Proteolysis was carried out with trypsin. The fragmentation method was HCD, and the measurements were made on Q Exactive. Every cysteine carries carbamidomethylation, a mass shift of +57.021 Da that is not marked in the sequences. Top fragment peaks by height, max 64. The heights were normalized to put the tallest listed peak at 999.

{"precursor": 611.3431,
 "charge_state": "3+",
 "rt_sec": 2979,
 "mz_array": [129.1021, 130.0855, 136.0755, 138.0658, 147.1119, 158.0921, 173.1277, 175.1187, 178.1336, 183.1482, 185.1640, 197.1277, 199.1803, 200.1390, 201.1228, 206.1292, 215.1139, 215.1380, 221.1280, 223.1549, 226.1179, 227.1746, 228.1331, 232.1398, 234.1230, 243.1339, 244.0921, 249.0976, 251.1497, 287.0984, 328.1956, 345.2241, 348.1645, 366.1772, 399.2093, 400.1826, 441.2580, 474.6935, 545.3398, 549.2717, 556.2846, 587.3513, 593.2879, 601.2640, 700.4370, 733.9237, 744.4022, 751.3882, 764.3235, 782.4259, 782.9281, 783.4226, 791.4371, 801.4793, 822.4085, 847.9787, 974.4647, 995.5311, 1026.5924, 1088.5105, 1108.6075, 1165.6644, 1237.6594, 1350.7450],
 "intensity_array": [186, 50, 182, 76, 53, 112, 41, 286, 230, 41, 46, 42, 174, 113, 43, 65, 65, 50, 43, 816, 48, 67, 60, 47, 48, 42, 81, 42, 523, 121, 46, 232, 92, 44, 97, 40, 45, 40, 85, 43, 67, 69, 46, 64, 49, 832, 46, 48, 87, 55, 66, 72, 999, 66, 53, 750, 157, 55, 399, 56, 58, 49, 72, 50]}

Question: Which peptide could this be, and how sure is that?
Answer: HLDGNIRPQTILELGR
Match probability: 0.99

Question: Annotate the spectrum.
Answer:
158.0921	y1-NH3
175.1187	y1
197.1277	internal TI-H2O
199.1803	internal IL-CO
200.1390	internal NI-CO
215.1139	y2-NH3
215.1380	internal TI
223.1549	a2
226.1179	internal PQ
227.1746	internal IL
228.1331	internal NI
232.1398	y2
243.1339	internal LE
251.1497	b2
287.0984	internal DGN
328.1956	y3-NH3
345.2241	y3
348.1645	b3-H2O
366.1772	b3
400.1826	internal LDGN
441.2580	internal GNIR
587.3513	y5
700.4370	y6
733.9237	y13++
744.4022	b13++
782.4259	y14-H2O++
782.9281	y14-NH3++
783.4226	y14-NH3++ M+1
791.4371	y14++
801.4793	y7
847.9787	y15++
1026.5924	y9
1165.6644	y10-NH3

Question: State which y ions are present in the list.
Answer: y1, y2, y3, y5, y6, y7, y9, y13, y14 and y15.

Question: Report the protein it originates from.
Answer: Adenosine deaminase (add, Q8X661), residues 14 to 29.

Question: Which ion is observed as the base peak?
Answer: m/z 791.4371: y14++, the last 14 residues (DGNIRPQTILELGR), charge 2+.

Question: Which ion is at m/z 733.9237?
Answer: The peak at m/z 733.9237 is y13++: the last 13 residues (GNIRPQTILELGR), charge 2+.